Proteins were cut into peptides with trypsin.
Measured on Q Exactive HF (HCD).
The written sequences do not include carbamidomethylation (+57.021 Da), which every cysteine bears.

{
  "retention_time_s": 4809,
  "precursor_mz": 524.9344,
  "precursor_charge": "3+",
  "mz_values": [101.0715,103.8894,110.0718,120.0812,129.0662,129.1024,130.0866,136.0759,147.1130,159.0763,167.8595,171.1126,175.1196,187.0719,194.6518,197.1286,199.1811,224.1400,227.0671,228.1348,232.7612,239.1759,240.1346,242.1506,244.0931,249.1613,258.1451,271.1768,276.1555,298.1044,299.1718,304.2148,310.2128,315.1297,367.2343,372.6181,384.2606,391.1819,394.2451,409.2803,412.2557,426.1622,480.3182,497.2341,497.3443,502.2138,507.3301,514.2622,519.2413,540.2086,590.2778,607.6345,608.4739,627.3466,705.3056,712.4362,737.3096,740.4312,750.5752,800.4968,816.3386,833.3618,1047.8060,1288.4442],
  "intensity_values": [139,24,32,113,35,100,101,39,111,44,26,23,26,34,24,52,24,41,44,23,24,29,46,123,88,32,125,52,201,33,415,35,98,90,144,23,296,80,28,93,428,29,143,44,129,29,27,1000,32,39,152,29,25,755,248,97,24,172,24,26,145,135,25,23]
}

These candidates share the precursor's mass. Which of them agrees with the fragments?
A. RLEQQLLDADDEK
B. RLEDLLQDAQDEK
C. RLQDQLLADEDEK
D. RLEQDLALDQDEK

B, RLEDLLQDAQDEK. Series b and y, matched ions: 3 for A, 10 for B, 3 for C and 4 for D.

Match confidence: 99%
Interpreted peaks:
m/z 514.2622: b4
m/z 627.3466: b5
m/z 705.3056: y6
m/z 276.1555: y2
m/z 740.4312: b6
m/z 590.2778: y5
m/z 816.3386: y7-17
m/z 101.0715: imm. Q
m/z 833.3618: y7
m/z 258.1451: y2-18
m/z 242.1506: LQ internal
m/z 147.1130: y1
m/z 130.0866: y1-17
m/z 129.1024: y1-18
m/z 712.4362: a6
m/z 315.1297: QDA internal
m/z 244.0931: QD internal
m/z 391.1819: y3
m/z 159.0763: DA-28 internal
m/z 497.2341: b4-17
m/z 187.0719: DA internal
m/z 519.2413: y4
m/z 502.2138: y4-17